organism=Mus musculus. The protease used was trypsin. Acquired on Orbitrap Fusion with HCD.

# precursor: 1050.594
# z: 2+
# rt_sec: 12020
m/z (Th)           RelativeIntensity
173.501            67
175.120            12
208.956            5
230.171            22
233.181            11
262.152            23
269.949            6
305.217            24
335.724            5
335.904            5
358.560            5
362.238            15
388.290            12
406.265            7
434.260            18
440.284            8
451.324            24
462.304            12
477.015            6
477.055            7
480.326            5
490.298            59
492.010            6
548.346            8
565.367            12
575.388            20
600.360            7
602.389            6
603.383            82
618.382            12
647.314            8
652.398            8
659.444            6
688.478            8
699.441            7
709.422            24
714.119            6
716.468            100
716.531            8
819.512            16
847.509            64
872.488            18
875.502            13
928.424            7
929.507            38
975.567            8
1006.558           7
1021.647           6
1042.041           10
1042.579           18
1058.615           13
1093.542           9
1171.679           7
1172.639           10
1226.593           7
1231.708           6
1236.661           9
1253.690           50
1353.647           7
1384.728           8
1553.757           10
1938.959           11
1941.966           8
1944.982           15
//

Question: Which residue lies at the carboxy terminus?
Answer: Lysine, K.

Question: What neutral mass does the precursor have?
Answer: That works out to 2099.173 Da: (m/z − 1.00728) × 2.

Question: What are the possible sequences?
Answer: [TMTpro]-GQILMPNIGYGSNK[TMTpro]
Conf.: 99%

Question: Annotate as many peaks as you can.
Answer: 716.468 -> b(4)+; 603.383 -> b(3)+; 847.509 -> b(5)+; 490.298 -> b(2)+; 1253.690 -> y(9)+; 929.507 -> y(6)+; 305.217 -> tag ion; 451.324 -> y(1)+; 709.422 -> y(4)+; 575.388 -> a(3)+; 872.488 -> y(5)+; 819.512 -> a(5)+; 362.238 -> b(1)+; 1058.615 -> b(7)+; 462.304 -> a(2)+; 565.367 -> y(2)+; 1236.661 -> y(9)-NH3+; 1384.728 -> y(10)+; 652.398 -> y(3)+; 548.346 -> y(2)-NH3+; 688.478 -> a(4)+; 699.441 -> b(4)-NH3+

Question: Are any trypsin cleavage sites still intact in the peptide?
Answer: None present.

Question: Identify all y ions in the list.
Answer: y1, y2, y3, y4, y5, y6, y9 and y10.